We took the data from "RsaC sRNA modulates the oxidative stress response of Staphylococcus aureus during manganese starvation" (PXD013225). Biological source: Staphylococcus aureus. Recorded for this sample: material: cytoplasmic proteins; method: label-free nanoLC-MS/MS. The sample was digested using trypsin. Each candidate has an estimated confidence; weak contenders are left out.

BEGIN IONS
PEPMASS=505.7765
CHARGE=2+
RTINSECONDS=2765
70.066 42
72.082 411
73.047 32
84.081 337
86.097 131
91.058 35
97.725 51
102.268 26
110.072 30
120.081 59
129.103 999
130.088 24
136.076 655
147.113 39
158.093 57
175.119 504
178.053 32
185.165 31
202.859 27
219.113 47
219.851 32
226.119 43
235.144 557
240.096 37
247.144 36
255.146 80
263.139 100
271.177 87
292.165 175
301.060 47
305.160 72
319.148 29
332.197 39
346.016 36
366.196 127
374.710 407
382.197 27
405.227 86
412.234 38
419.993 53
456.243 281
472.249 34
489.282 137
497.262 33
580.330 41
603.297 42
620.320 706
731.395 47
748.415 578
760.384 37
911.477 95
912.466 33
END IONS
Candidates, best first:
* VYKNTMVR - high, 99%
Theoretical neutral mass: 1009.5379 Da
Precursor mass error: +0.6 ppm
Matched intensity: 67%
Cleavages seen: 5 of 7
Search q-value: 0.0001
Protein match: Large ribosomal subunit protein uL10 (rplJ, P66048)
Organism: Staphylococcus aureus
Peak identities: imm. V = 72.08; imm. K-NH3 = 84.08; imm. Y = 136.08; y1-NH3 = 158.09; y1 = 175.12; a2 = 235.14; b2 = 263.14; YK internal = 292.17; y6-NH3^2+ = 366.20; y6^2+ = 374.71; y3 = 405.23; y7^2+ = 456.24; prec-NH3^2+ = 497.26; y5-NH3 = 603.30; y5 = 620.32; y6 = 748.42; y7 = 911.48